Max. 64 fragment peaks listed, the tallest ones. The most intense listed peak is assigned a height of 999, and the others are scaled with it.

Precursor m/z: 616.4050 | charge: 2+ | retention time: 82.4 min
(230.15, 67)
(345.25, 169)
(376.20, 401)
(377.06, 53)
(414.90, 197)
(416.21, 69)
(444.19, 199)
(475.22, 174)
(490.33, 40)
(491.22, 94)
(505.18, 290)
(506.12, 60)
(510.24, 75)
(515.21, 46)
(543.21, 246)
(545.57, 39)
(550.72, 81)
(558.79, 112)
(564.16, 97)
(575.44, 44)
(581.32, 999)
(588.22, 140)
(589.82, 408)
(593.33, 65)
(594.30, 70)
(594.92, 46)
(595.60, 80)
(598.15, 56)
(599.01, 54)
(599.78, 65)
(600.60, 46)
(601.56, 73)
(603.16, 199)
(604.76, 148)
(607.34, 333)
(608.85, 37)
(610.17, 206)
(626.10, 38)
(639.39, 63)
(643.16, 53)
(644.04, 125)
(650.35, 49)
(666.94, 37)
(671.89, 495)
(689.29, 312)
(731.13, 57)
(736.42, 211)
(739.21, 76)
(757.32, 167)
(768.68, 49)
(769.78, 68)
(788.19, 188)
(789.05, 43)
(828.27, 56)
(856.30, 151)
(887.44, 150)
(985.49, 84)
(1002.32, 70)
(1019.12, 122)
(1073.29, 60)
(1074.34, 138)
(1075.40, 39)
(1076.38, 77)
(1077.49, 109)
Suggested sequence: (+229.16)-DVVTLVK(+229.16) (prob. 99%)
Modified residues: a TMT 6/10/11-plex tag on the N-terminus and a TMT 6/10/11-plex tag on K7 | Error: +0.1 ppm | Protein: Xylosyl- and glucuronyltransferase LARGE1 (Large1, Q9Z1M7) | Taxon: Mus musculus | Residues the ladder does not order: none
Fragment matches: 376.20 y1; 475.22 y2; 588.22 y3; 689.29 y4; 788.19 y5; 887.44 y6; 444.19 b2; 543.21 b3; 644.04 b4; 757.32 b5; 856.30 b6; 626.10 b4-H2O; 739.21 b5-H2O; 416.21 a2; 515.21 a3; 345.25 b1 or y4(2+); 607.34 precursor-H2O(2+); 377.06 y1+i; 789.05 y5+i

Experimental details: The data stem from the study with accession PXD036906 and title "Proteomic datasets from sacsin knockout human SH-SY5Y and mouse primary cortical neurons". Organism: Mus musculus. Proteolysis: trypsin. Precursor fragmentation: CID. Low-resolution MS/MS; allow 0.5 m/z on fragment masses.